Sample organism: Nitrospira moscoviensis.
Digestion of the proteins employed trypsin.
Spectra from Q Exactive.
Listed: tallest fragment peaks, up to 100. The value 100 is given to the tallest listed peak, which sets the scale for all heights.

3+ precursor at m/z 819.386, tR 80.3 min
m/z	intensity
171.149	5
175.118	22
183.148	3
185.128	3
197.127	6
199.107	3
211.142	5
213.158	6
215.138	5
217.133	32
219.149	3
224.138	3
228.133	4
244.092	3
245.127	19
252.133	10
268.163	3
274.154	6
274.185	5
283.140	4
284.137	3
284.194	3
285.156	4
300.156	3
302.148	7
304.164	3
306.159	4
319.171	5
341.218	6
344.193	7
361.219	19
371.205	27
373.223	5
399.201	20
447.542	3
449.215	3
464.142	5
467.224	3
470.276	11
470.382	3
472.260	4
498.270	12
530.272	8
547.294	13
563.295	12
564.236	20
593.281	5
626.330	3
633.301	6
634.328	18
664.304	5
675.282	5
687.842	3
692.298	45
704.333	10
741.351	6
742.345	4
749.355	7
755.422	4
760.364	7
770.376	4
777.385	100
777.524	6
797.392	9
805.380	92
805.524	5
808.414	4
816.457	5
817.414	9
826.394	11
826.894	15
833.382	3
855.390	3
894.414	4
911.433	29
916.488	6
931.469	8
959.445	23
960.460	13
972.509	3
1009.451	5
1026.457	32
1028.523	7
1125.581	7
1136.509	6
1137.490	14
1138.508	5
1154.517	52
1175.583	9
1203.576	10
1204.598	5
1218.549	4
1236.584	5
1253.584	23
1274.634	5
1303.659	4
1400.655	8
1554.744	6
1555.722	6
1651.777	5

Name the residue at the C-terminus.
R (arginine).

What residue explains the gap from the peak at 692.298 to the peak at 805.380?
gap=113.082; residue=leucine or isoleucine (L/I); residue mass=113.084

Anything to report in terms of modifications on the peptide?
No, nothing to report.

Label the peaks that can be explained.
y(1)	175.118
IP-CO internal	183.148
IP internal	211.142
PF-CO internal	217.133
VQ internal	228.133
QD internal	244.092
PF internal	245.127
PGP internal	252.133
GIP internal	268.163
y(4)²⁺	274.154
y(2)	274.185
GPF internal	302.148
y(3)-NH3	344.193
y(3)	361.219
y(6)²⁺	399.201
b(3)	449.215
PGPFV internal	498.270
y(4)-NH3	530.272
y(4)	547.294
b(4)	564.236
b(11)-H2O²⁺	593.281
PGPFVQ internal	626.330
y(5)	634.328
a(6)	664.304
b(6)	692.298
y(12)²⁺	749.355
a(7)	777.385
y(6)	797.392
b(7)	805.380
y(14)²⁺	826.394
y(14)²⁺ isotope	826.894
y(7)-NH3	894.414
y(7)	911.433
b(9)	959.445
y(8)	1026.457
y(9)-H2O	1136.509
y(9)-NH3	1137.490
y(9)	1154.517
a(11)	1175.583
b(11)	1203.576
y(10)	1253.584
y(11)	1400.655
y(13)	1554.744
y(14)	1651.777

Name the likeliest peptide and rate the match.
* RYEDAGIPGPFVQDNYSWSVR 0.99